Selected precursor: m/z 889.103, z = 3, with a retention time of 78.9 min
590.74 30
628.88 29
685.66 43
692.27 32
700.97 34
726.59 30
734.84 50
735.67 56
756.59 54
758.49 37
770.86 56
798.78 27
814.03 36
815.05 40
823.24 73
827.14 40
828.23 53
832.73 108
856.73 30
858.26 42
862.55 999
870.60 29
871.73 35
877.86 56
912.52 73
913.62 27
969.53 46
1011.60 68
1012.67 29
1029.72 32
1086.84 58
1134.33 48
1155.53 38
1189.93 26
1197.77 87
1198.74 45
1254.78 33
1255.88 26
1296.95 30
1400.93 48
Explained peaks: 912.52 y7; 1011.60 y8; 1197.77 y9; 1029.72 y16++; 1086.84 y17++; 832.73 y19+++; 628.88 b10++; 685.66 b11++; 828.23 b13++; 913.62 y7 isotope; 1012.67 y8 isotope; 1198.74 y9 isotope
Matches:
- GIWHNDNK[+57.0215]SFLVWVNEEDHLR, 40%
- GIWHND[+57.0215]NKSFLVWVNEEDHLR, 15%
- [+57.0215]-GIWHNDNKSFLVWVNEEDHLR, 5%
Positional isomers that this scan does not fully resolve.
Neutral mass: 2664.287 Da

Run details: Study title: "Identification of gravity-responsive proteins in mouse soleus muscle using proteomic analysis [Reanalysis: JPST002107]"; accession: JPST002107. This sample is of Mus musculus origin. Digest: trypsin. Setup: LTQ Orbitrap Elite, CID. Fragment m/z values are accurate only to about 0.5.